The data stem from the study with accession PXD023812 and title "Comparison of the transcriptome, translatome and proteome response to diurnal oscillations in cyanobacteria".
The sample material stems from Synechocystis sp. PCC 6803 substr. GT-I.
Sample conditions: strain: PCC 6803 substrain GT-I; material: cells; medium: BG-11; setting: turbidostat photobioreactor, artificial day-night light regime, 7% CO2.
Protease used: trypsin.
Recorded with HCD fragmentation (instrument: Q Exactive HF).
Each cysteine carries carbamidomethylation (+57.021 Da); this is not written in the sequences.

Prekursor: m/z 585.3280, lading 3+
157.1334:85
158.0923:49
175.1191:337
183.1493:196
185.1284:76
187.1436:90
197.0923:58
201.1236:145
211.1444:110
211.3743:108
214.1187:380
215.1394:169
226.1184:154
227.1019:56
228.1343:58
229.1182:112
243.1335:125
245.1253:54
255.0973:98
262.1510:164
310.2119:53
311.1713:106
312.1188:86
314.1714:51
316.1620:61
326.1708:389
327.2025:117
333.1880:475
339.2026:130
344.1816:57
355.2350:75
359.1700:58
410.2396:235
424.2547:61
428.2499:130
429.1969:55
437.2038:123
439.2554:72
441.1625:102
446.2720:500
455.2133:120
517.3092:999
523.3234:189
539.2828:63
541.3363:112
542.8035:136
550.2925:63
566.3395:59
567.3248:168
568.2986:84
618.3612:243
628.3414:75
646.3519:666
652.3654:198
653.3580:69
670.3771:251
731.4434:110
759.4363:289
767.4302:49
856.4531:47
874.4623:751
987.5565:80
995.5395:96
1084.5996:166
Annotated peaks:
175.1191: y1
262.1510: y2
333.1880: y3
446.2720: y4
517.3092: y5
646.3519: y6
759.4363: y7
874.4623: y8
1084.5996: y10
542.8035: y10 2+
214.1187: b2
327.2025: b3
428.2499: b4
541.3363: b5
670.3771: b6
767.4302: b7
995.5395: b9
158.0923: y1-NH3
245.1253: y2-NH3
316.1620: y3-NH3
628.3414: y6-H2O
856.4531: y8-H2O
197.0923: b2-NH3
410.2396: b4-H2O
523.3234: b5-H2O
652.3654: b6-H2O
157.1334: AI-CO internal
183.1493: PI-CO internal
185.1284: AI internal
187.1436: LT-CO internal
201.1236: ID-CO internal
211.1444: PI internal
215.1394: LT internal
227.1019: EP internal
228.1343: NL internal
229.1182: ID internal
243.1335: IE internal
314.1714: LEA internal
326.1708: PID internal
344.1816: TIE internal
429.1969: DLEA internal
439.2554: PIDL internal
455.2133: EPID internal
568.2986: PIDLE internal
Proposed peptide: VNLTIEPIDLEAIASR (high)
Calculated mass: 1752.9622 Da | Bond coverage: 14 of 15 | Source protein: N-acetyl-gamma-glutamyl-phosphate reductase (argC, P54899) | Protein's organism: Synechocystis sp.